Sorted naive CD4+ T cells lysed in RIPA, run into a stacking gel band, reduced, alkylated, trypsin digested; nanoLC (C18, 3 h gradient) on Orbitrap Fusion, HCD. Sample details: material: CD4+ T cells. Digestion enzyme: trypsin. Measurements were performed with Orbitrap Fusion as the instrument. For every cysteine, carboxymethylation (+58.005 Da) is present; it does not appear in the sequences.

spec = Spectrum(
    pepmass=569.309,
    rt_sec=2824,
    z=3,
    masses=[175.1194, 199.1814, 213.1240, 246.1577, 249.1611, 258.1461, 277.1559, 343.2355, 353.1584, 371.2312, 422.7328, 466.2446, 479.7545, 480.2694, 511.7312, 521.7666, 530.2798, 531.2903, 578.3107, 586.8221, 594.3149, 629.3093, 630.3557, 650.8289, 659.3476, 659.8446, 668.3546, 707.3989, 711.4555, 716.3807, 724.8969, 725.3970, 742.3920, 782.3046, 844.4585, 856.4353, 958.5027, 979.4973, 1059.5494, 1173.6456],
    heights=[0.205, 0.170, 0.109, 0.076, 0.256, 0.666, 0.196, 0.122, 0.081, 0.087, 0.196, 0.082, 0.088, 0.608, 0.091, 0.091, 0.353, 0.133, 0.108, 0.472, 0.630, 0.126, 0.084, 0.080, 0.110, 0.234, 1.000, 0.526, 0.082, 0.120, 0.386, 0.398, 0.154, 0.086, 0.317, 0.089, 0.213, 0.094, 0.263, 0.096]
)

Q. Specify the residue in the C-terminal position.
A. R, arginine.

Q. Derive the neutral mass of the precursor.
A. 1704.905 Da. Working: subtract the proton mass 1.00728 from the m/z, then multiply by 3.

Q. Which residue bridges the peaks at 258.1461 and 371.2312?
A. The difference is 113.0851, which corresponds to leucine or isoleucine (L/I), residue mass 113.0841.

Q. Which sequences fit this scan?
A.
* SGLIYLTNHINPHAR - very high

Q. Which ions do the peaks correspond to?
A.
ion	m/z
y11^2	668.3546
b3	258.1461
y5	594.3149
y4	480.2694
y6	707.3989
y10^2	586.8221
y12^2 13C	725.3970
y12^2	724.8969
y9^2	530.2798
y7	844.4585
y9	1059.5494
internal IY-28	249.1611
y11-17^2	659.8446
y8	958.5027
y1	175.1194
y7^2	422.7328
internal IY	277.1559
a4	343.2355
y12-17^2	716.3807
y11-18^2	659.3476
y10-17^2	578.3107
y9-17^2	521.7666
y8^2	479.7545
b4	371.2312
internal LTNH	466.2446
internal TNH	353.1584
y2	246.1577

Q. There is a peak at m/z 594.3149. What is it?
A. m/z 594.3149 is due to y5, that is, the last 5 residues (NPHAR), charge 1+.

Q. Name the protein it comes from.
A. DNA-binding protein Ikaros (Ikzf1, Q03267), residues 404 to 418.